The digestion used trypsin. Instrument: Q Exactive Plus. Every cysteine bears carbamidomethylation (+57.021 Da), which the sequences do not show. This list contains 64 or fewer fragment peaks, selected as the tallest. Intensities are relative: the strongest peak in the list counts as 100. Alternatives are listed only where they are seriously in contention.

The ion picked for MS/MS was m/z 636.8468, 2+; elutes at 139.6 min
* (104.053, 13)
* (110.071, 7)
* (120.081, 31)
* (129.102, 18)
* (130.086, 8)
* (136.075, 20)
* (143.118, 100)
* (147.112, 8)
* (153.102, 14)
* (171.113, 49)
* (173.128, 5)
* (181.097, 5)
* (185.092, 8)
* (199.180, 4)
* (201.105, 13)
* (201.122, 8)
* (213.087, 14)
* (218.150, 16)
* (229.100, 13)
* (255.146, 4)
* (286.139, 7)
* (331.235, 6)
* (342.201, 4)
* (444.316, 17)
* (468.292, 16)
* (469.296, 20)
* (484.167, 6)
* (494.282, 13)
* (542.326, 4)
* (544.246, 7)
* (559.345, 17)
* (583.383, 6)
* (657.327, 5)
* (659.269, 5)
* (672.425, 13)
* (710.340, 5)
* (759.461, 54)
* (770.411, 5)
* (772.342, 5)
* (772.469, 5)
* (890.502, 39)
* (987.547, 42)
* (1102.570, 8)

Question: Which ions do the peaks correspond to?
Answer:
147.112	y1
218.150	y2
331.235	y3
444.316	y4
559.345	y5
672.425	y6
759.461	y7
890.502	y8
987.547	y9
494.282	y9²⁺
1102.570	y10
171.113	b2
286.139	b3
129.102	y1-H2O
130.086	y1-NH3
201.122	y2-NH3
153.102	b2-H2O
143.118	a2
185.092	int. DP-CO
201.105	int. PM-CO
213.087	int. DP
229.100	int. PM
342.201	int. LDL
544.246	int. PMSLD
657.327	int. PMSLDL
104.053	imm. M

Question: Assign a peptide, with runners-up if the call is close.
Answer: GIDPMSLDLLAK
Confidence: 99%

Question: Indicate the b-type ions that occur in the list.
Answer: b2 and b3.

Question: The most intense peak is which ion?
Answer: mz=143.118; ion=a2; description=the first 2 residues (GI), charge 1+, minus CO

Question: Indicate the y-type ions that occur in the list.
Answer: y1, y2, y3, y4, y5, y6, y7, y8, y9 and y10.

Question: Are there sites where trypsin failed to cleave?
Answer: The peptide contains none.